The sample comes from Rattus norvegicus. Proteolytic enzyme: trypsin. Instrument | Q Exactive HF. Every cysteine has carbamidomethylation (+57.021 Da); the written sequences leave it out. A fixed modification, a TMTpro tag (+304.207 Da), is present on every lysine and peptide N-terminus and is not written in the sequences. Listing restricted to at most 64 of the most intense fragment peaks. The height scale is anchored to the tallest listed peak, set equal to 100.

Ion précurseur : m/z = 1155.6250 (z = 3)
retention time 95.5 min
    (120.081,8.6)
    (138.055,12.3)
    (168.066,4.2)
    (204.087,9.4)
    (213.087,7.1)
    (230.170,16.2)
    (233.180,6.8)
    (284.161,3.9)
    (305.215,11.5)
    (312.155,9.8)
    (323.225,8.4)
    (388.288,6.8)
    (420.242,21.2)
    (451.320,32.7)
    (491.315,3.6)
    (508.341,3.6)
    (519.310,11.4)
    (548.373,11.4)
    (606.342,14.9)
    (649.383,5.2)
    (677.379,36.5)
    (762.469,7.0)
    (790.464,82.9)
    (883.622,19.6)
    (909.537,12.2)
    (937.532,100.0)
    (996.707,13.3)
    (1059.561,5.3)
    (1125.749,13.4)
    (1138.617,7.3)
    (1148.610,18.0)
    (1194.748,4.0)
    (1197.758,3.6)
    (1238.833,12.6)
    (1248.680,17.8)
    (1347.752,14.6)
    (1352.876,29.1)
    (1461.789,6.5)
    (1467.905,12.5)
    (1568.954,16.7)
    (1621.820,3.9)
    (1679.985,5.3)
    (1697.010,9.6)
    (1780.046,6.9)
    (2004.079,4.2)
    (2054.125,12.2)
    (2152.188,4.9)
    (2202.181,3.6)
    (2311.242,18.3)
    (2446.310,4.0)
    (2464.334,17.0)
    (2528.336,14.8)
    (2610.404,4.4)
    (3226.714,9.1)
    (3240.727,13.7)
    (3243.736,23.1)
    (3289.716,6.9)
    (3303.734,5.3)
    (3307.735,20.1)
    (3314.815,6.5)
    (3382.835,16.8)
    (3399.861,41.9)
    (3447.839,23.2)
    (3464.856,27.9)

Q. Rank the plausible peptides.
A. DVSALFPDVVNCM(+15.99)QTDNLELKK
Chance of being right: 0.99

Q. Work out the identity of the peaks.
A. {"120.08": "immonium F", "213.09": "internal-PD", "305.22": "whole tag", "312.16": "internal-PDV", "420.24": "b1", "451.32": "y1", "491.32": "a2", "519.31": "b2", "606.34": "b3", "649.38": "a4", "677.38": "b4", "762.47": "a5", "790.46": "b5", "883.62": "y2", "909.54": "a6", "937.53": "b6", "996.71": "y3", "1059.56": "y12++", "1125.75": "y4", "1238.83": "y5", "1248.68": "b9", "1347.75": "b10", "1352.88": "y6", "1461.79": "b11", "1467.91": "y7", "1568.95": "y8", "1621.82": "b12", "1679.99": "y9-NH3", "1697.01": "y9", "1780.05": "y10-CH4SO", "2004.08": "y11", "2054.13": "y12-CH4SO", "2464.33": "y16-CH4SO", "2528.34": "y16", "3464.86": "prec"}

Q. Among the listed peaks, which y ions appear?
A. y1, y2, y3, y4, y5, y6, y7, y8, y9, y11, y12 and y16.